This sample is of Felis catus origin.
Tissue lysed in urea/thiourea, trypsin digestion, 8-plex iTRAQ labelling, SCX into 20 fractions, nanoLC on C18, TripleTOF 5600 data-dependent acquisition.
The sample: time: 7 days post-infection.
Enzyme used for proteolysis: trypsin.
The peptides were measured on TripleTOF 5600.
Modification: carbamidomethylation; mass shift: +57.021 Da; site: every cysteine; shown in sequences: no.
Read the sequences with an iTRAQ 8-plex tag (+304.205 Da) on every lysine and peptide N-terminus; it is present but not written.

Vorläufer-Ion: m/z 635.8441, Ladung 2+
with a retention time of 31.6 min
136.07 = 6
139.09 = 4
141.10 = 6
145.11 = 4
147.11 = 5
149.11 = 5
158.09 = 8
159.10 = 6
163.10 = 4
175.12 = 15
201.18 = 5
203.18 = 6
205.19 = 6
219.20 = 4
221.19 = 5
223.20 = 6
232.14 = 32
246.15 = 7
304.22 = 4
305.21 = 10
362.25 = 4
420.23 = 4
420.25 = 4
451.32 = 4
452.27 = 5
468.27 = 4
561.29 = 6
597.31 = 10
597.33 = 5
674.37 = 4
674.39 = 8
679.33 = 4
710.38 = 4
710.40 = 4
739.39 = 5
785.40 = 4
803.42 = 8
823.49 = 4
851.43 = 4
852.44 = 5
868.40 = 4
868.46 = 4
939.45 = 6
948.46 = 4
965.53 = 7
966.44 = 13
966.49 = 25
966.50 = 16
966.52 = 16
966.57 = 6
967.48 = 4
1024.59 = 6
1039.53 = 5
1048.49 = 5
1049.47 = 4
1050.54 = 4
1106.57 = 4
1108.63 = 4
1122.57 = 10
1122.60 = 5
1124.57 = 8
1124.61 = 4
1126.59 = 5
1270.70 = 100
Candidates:
1. YEILTDGR (prob. 98%)
Molecular formula: C49[13C]7H91N14[15N]O18
Precursor error: -10.6 ppm
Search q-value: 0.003
From protein: Titin (TTN, A0ABI8A553)
Observed mass: 1269.674 Da
Order taken from the database: T5-D6
Explained peaks:
| m/z | ion |
|---|---|
| 136.07 | immonium Y |
| 158.09 | y1-NH3 |
| 175.12 | y1 |
| 232.14 | y2 |
| 305.21 | whole tag |
| 468.27 | b1 |
| 561.29 | y5 |
| 597.31 | b2 |
| 674.39 | y6 |
| 710.40 | b3 |
| 785.40 | y7-H2O |
| 803.42 | y7 |
| 823.49 | b4 |